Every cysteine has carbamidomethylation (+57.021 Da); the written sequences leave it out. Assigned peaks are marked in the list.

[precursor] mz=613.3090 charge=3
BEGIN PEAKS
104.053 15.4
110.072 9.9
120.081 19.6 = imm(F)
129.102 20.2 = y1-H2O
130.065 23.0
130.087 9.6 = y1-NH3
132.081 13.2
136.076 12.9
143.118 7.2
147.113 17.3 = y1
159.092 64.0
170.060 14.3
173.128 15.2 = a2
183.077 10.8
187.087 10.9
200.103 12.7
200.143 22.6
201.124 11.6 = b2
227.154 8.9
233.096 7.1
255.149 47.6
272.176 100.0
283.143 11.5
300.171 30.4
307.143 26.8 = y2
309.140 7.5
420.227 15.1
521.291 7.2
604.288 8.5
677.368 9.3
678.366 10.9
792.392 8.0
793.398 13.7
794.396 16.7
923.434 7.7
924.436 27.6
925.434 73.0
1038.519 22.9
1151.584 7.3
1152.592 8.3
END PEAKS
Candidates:
1. TVLQFVSQADNIQSCK (confidence 0.60)
2. none of these (confidence 0.40)
Probable co-eluting peptide: WLMDGTVLCK (2+), giving 300.171 is b2, 420.227 is y3, 677.368 is y6, 792.392 is y7, 923.434 is y8

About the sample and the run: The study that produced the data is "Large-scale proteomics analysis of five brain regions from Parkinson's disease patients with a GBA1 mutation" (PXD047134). The sample analysed here came from Homo sapiens. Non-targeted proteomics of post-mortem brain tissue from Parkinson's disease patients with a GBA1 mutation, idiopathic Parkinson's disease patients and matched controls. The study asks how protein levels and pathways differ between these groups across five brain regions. The sample: material: brain tissue; clinical group: idiopathic Parkinson's disease. The protein sample was treated with trypsin for digestion. Fragment spectra were generated by HCD and measured on Q Exactive HF.